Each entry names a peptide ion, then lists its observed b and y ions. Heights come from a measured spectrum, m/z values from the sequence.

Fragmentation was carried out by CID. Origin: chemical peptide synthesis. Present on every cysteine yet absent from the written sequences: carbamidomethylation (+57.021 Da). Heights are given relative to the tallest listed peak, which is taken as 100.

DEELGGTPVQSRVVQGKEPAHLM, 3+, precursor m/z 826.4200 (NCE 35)
peak_mz = 245.077, y = 2, id = b(2)
peak_mz = 263.142, y = 1, id = y(2)
peak_mz = 349.171, y = 1, id = y(6)++
peak_mz = 374.119, y = 10, id = b(3)
peak_mz = 400.201, y = 1, id = y(3)
peak_mz = 413.218, y = 1, id = y(7)++
peak_mz = 471.238, y = 1, id = y(4)
peak_mz = 487.203, y = 4, id = b(4)
peak_mz = 505.758, y = 1, id = y(9)++
peak_mz = 544.225, y = 2, id = b(5)
peak_mz = 555.292, y = 1, id = y(10)++
peak_mz = 568.291, y = 4, id = y(5)
peak_mz = 601.246, y = 1, id = b(6)
peak_mz = 604.826, y = 1, id = y(11)++
peak_mz = 635.307, y = 1, id = b(12)++
peak_mz = 682.877, y = 2, id = y(12)++
peak_mz = 697.334, y = 2, id = y(6)
peak_mz = 702.294, y = 13, id = b(7)
peak_mz = 726.393, y = 4, id = y(13)++
peak_mz = 734.376, y = 2, id = b(14)++
peak_mz = 790.422, y = 5, id = y(14)++
peak_mz = 798.405, y = 2, id = b(15)++
peak_mz = 799.347, y = 2, id = b(8)
peak_mz = 839.956, y = 1, id = y(15)++
peak_mz = 882.450, y = 4, id = y(8)
peak_mz = 888.483, y = 59, id = y(16)++
peak_mz = 890.963, y = 1, id = b(17)++
peak_mz = 898.415, y = 1, id = b(9)
peak_mz = 939.007, y = 10, id = y(17)++
peak_mz = 955.484, y = 3, id = b(18)++
peak_mz = 967.517, y = 28, id = y(18)++
peak_mz = 996.028, y = 100, id = y(19)++
peak_mz = 1004.011, y = 1, id = b(19)++
peak_mz = 1010.509, y = 2, id = y(9)
peak_mz = 1026.474, y = 1, id = b(10)
peak_mz = 1039.529, y = 2, id = b(20)++
peak_mz = 1052.570, y = 28, id = y(20)++
peak_mz = 1108.059, y = 11, id = b(21)++
peak_mz = 1109.577, y = 4, id = y(10)
peak_mz = 1113.506, y = 1, id = b(11)
peak_mz = 1117.092, y = 8, id = y(21)++
peak_mz = 1164.601, y = 1, id = b(22)++
peak_mz = 1181.613, y = 1, id = y(22)++
peak_mz = 1208.646, y = 1, id = y(11)
peak_mz = 1269.607, y = 1, id = b(12)
peak_mz = 1364.747, y = 1, id = y(12)
peak_mz = 1368.675, y = 1, id = b(13)
peak_mz = 1451.779, y = 1, id = y(13)
peak_mz = 1467.744, y = 1, id = b(14)
peak_mz = 1595.802, y = 1, id = b(15)
peak_mz = 1652.824, y = 1, id = b(16)